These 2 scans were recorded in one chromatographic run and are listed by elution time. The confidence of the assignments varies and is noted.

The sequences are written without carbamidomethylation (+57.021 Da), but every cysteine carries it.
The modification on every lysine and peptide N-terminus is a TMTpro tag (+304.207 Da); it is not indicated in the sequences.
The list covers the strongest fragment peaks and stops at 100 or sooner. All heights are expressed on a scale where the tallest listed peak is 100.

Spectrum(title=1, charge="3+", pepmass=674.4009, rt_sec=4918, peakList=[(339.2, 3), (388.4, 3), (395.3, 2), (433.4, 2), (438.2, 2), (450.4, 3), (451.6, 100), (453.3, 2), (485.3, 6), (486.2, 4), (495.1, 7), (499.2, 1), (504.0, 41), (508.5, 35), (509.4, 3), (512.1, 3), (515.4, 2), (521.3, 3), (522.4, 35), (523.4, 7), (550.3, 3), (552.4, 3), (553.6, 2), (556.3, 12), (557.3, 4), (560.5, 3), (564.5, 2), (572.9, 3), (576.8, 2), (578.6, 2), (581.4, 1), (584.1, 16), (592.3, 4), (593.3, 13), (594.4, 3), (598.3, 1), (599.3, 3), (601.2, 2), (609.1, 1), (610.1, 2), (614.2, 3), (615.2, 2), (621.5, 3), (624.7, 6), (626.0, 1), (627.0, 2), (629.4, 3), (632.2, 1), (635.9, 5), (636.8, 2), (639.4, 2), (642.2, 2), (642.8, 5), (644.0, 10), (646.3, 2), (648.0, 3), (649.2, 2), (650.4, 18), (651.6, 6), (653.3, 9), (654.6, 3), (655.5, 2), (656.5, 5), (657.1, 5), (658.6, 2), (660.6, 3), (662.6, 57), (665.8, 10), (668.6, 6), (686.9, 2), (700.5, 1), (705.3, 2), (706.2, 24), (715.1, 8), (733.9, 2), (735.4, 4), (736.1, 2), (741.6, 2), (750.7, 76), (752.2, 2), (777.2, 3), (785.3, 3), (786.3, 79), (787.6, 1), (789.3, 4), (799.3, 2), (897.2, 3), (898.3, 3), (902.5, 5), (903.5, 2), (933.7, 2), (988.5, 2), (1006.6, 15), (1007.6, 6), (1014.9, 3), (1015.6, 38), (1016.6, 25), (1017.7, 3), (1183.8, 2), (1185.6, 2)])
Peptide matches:
#1 GALQN(deam)IIPASTGAAK, probability 0.80
#2 GALQ(deam)NIIPASTGAAK, probability 0.15
The peaks do not settle the modification site.
Annotation for the first candidate:
- y8(2+), 504.0
- b7(2+), 508.5
- y2, 522.4
- y2 13C, 523.4
- y9(2+), 560.5
- b9(2+), 592.3
- y3, 593.3
- y3 13C, 594.4
- y4, 650.4
- y11-H2O(2+) or y11-NH3(2+), 665.8
- b12-H2O(2+), 706.2
- b12(2+), 715.1
- b13(2+), 750.7
- b14(2+), 786.3
- b6, 902.5
- b6 13C, 903.5
- y8, 1006.6
- y8 13C, 1007.6
- b7, 1015.6
- b7 13C, 1016.6
- b9, 1183.8

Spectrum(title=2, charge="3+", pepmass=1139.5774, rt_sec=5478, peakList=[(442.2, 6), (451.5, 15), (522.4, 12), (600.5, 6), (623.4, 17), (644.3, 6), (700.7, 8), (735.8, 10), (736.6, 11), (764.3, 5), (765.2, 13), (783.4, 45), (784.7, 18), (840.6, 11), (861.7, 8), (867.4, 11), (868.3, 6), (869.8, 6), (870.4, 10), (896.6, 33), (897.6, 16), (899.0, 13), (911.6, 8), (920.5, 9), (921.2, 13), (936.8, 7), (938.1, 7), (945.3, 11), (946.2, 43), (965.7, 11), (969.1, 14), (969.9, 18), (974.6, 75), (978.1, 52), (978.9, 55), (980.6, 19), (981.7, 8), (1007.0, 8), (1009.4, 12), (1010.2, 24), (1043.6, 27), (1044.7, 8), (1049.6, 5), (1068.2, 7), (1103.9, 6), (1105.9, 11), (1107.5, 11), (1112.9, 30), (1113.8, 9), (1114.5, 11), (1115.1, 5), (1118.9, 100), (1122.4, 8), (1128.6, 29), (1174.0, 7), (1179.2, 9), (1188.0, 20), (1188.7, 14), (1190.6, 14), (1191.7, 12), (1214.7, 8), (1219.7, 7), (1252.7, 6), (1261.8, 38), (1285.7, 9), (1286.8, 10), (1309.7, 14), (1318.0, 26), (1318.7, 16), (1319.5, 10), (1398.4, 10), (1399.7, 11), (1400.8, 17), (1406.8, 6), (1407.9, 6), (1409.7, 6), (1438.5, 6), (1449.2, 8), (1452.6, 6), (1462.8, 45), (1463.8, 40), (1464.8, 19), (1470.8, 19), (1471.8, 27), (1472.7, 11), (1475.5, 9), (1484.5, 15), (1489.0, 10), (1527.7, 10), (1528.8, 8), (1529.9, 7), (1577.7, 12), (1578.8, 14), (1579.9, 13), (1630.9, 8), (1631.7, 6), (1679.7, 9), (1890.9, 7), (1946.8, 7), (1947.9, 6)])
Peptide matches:
#1 HTGPGILSM(ox)ANAGPNTN(deam)GSQFFICTAK, probability 0.95
PTMs: oxidation on M9 and deamidation on N17 | Monoisotopic mass: 3415.7150 Da | Order taken from the database: T2-G3, P4-I6, S8-M9, P14-N15, G18-S19
Annotation:
- b1, 442.2
- y1, 451.5
- y2, 522.4
- b3, 600.5
- y3, 623.4
- b12(2+), 735.8
- b13(2+), 764.3
- y4, 783.4
- b6, 867.4
- b6 13C, 868.3
- b15(2+), 870.4
- y5, 896.6
- y5 13C, 897.6
- b16-H2O(2+), 911.6
- b16(2+), 920.5
- b17-H2O(2+), 969.1
- b17(2+), 978.1
- b7, 980.6
- b7 13C, 981.7
- y16(2+), 1009.4
- y6, 1043.6
- y6 13C, 1044.7
- b8-H2O, 1049.6
- b20(2+), 1114.5
- b21(2+), 1188.0
- y7, 1190.6
- y7 13C, 1191.7
- b9, 1214.7
- b10, 1285.7
- b23(2+), 1318.0
- y8, 1318.7
- y8 13C, 1319.5
- b11, 1399.7
- y24(2+), 1409.7
- y10, 1462.8
- y10 13C, 1463.8
- b12, 1470.8
- b13, 1527.7
- b13 13C, 1528.8
- y11, 1577.7
- y11 13C, 1578.8

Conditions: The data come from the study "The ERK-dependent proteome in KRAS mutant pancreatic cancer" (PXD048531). Sampled organism(s): Homo sapiens. Recorded for this sample: material: cultured cells; health: pancreatic ductal adenocarcinoma (KRAS mutant); extract: total peptides (global proteome); multiplexed conditions: SCH772984 1 uM vs vehicle (DMSO), 1 h and 24 h; fraction: 15. The proteins had been digested by trypsin. Spectra from Orbitrap Fusion Lumos, fragmentation method CID. Low-resolution MS/MS; allow 0.5 m/z on fragment masses.